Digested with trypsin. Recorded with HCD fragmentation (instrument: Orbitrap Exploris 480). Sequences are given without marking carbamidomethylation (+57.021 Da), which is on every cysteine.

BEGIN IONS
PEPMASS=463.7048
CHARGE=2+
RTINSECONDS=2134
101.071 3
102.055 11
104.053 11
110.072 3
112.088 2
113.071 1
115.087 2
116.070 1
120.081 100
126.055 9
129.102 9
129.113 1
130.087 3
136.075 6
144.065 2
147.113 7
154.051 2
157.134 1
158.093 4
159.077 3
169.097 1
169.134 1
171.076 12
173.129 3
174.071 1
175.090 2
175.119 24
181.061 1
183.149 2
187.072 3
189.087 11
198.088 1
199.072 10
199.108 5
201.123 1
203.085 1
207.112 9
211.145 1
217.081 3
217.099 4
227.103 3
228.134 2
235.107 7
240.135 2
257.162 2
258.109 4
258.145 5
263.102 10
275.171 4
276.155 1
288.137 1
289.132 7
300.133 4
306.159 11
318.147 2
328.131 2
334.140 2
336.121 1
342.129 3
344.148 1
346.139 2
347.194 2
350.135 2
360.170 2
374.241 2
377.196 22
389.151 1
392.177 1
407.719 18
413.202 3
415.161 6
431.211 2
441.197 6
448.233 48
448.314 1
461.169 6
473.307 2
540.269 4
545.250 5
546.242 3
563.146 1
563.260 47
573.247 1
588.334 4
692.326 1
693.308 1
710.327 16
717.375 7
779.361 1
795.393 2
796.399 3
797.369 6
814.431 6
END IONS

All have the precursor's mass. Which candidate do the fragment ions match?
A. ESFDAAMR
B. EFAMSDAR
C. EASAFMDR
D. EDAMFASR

A

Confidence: 0.99
Fragment assignments: a1 (102.06), Imm-M (104.05), Imm-R-17 (112.09), Imm-F (120.08), Imm-R (129.11), y1-17 (158.09), DA-28 internal (159.08), AM-28 internal (175.09), y1 (175.12), DA internal (187.07), a2 (189.09), b2-18 (199.07), AM internal (203.09), SF-28 internal (207.11), b2 (217.08), SF-18 internal (217.10), SF internal (235.11), DAA internal (258.11), FD internal (263.10), y2-17 (289.13), y2 (306.16), FDA internal (334.14), b3-18 (346.14), SFD internal (350.14), y3-17 (360.17), y3 (377.20), DAAM internal (389.15), y4-17 (431.21), y4 (448.23), b4-18 (461.17), y5-18 (545.25), y5 (563.26), y6-17 (693.31), y6 (710.33)
Probable co-eluting peptide: LPEDVVQK [z=2] - y1 (147.11), b2 (211.15), y2 (275.17), y3 (374.24), y4 (473.31), y5 (588.33), y6 (717.38), y7 (814.43)